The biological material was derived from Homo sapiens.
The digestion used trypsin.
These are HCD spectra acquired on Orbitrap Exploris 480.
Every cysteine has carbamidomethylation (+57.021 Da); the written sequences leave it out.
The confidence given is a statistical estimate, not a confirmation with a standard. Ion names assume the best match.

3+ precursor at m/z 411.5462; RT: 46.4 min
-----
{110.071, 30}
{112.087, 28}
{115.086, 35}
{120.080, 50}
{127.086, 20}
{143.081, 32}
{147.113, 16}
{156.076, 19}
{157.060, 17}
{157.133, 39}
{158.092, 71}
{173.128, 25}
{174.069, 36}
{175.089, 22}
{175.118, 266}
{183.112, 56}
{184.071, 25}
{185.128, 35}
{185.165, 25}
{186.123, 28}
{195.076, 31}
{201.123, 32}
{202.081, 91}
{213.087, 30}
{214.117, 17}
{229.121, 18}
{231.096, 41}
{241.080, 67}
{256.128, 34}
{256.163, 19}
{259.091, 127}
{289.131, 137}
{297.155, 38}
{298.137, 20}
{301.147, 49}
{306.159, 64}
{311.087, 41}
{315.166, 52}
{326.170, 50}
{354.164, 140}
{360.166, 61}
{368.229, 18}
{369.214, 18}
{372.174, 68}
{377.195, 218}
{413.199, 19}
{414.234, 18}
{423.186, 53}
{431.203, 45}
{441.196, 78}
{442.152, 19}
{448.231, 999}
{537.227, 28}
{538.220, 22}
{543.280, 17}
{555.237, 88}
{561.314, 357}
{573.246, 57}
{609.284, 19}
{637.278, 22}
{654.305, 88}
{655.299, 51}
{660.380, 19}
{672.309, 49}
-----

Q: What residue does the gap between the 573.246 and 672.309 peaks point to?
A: Peak-to-peak difference 99.063; matches valine (V), residue mass 99.068.

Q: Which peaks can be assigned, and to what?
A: 175.12 = y1 +R | 306.16 = y2 +M | 377.20 = y3 +A | 448.23 = y4 +A | 561.31 = y5 +L | 660.38 = y6 +V | 259.09 = b2 +EE | 372.17 = b3 +L | 573.25 = b5 +SN | 672.31 = b6 +V | 158.09 = y1-NH3 | 289.13 = y2-NH3 | 360.17 = y3-NH3 | 431.20 = y4-NH3 | 241.08 = b2-H2O | 354.16 = b3-H2O | 441.20 = b4-H2O | 555.24 = b5-H2O | 654.31 = b6-H2O | 231.10 = a2 | 115.09 = internal AA-CO | 143.08 = internal AA | 157.13 = internal LA-CO | 173.13 = internal LS-CO | 183.11 = internal LS-H2O | 184.07 = internal SN-H2O | 185.13 = internal LA | 186.12 = internal NV-CO | 201.12 = internal LS | 202.08 = internal SN | 214.12 = internal NV | 256.16 = internal LAA | 297.16 = internal LSN-H2O | 301.15 = internal SNV | 315.17 = internal LSN | 414.23 = internal LSNV | 112.09 = imm. R-NH3

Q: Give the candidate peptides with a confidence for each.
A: EELSNVLAAMR
Confidence: near certain, 99%

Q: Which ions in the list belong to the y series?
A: y1, y2, y3, y4, y5 and y6.

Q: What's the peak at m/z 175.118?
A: The identity of the m/z 175.118 peak is y1: the last residue (R), charge 1+.

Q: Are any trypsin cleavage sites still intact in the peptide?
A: No, none.